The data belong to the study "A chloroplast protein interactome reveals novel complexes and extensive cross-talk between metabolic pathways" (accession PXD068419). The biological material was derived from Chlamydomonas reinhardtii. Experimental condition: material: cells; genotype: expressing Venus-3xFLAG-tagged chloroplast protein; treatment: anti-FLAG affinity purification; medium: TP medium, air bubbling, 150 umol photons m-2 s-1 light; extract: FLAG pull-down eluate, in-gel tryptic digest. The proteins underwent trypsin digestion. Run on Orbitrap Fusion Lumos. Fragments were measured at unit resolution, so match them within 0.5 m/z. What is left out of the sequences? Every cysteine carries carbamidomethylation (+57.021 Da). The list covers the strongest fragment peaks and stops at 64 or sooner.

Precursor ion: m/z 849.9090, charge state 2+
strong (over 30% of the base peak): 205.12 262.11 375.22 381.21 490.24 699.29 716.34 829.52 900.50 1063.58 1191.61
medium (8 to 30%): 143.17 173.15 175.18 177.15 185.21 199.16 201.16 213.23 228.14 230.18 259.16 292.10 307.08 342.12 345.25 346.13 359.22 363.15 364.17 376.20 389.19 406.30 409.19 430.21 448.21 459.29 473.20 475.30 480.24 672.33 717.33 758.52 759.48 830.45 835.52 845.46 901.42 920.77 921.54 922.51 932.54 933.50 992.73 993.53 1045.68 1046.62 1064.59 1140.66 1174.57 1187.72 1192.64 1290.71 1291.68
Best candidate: GFGFVQYALPEDAER
Estimated probability: 99%
Mods: none
Chemical formula: C78H111N19O24
Calculated monoisotopic mass: 1697.8049 Da
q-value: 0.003
Taxon: Chlamydomonas reinhardtii
Identified fragments:
- 175.18: y1
- 375.22: y3
- 490.24: y4
- 716.34: y6
- 829.52: y7
- 900.50: y8
- 1063.58: y9
- 1191.61: y10
- 1290.71: y11
- 205.12: b2
- 262.11: b3
- 409.19: b4
- 473.20: y4-NH3
- 699.29: y6-NH3
- 1174.57: y10-NH3
- 177.15: a2
- 381.21: a4
- 480.24: a5
- 717.33: y6 M+1
- 830.45: y7 M+1
- 901.42: y8 M+1
- 1064.59: y9 M+1
- 1291.68: y11 M+1